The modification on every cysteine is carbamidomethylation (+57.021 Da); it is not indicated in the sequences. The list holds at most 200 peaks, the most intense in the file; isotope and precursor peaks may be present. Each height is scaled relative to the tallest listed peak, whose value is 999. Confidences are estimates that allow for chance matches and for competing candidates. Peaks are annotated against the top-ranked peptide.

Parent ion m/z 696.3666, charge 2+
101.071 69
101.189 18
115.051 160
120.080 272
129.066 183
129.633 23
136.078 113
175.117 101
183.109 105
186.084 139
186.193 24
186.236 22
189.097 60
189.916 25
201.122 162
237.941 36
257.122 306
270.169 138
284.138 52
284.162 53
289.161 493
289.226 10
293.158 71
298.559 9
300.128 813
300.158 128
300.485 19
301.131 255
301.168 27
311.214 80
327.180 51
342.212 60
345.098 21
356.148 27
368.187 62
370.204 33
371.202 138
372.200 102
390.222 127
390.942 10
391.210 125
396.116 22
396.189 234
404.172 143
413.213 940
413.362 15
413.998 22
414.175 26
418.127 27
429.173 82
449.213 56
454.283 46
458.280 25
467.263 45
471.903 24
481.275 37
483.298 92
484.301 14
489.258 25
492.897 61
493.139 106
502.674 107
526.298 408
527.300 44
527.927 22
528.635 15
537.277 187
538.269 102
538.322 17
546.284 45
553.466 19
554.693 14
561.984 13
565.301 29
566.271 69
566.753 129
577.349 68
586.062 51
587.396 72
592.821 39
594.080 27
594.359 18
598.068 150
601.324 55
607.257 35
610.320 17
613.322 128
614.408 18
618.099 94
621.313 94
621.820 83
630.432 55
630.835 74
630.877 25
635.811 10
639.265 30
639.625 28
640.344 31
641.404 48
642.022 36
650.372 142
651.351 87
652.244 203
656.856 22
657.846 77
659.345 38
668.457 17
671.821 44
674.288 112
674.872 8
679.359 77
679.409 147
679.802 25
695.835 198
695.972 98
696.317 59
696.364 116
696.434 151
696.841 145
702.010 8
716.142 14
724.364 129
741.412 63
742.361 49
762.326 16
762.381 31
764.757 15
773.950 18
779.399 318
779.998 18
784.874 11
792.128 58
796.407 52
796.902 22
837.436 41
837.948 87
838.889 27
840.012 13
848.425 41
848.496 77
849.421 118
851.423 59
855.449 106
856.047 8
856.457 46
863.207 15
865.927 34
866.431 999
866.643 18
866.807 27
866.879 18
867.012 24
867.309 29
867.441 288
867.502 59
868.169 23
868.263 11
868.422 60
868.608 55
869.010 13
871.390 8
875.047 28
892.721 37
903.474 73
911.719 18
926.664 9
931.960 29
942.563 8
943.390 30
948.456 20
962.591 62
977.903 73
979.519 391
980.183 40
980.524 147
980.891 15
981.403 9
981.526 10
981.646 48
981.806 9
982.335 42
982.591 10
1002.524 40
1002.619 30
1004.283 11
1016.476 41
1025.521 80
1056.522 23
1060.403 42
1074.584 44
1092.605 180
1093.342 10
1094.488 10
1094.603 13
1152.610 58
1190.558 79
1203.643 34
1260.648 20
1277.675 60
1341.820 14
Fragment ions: [(866.431, "y7"), (413.213, "b4"), (300.128, "b3"), (289.161, "y2"), (526.298, "b5"), (979.519, "y8"), (779.399, "y6"), (120.080, "immonium F"), (301.131, "b3 isotope"), (396.189, "b4-17"), (537.277, "y4"), (1092.605, "y9"), (201.122, "internal LS"), (115.051, "b1"), (980.524, "y8 isotope"), (650.372, "y5"), (724.364, "b7-18"), (613.322, "b6"), (849.421, "y7-17"), (696.364, "precursor^2"), (855.449, "b8"), (372.200, "y3-18"), (175.117, "y1"), (630.835, "y11-17^2"), (101.071, "immonium Q"), (1277.675, "y11"), (742.361, "b7"), (856.457, "b8 isotope"), (527.300, "b5 isotope"), (1074.584, "y9-18"), (837.436, "b8-18"), (848.425, "y7-18"), (1002.524, "b9"), (1203.643, "y10-17"), (762.381, "y6-17"), (1260.648, "y11-17"), (981.526, "y8 2nd isotope")]
Proposed peptide: [Carbamyl]-AGQLLSELFTNR 45% or [Carbamyl]-AGQLISELFTNR 45%
Mass alone cannot separate the I and L versions.
Neutral mass: 1390.719 Da

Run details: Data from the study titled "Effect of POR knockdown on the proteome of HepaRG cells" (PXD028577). Material from Homo sapiens was analysed. Sample details: strain: HepaRG; material: differentiated HepaRG cells; genotype: vector control. The protease here was trypsin. The spectra were recorded on 6550 iFunnel Q-TOF LC/MS.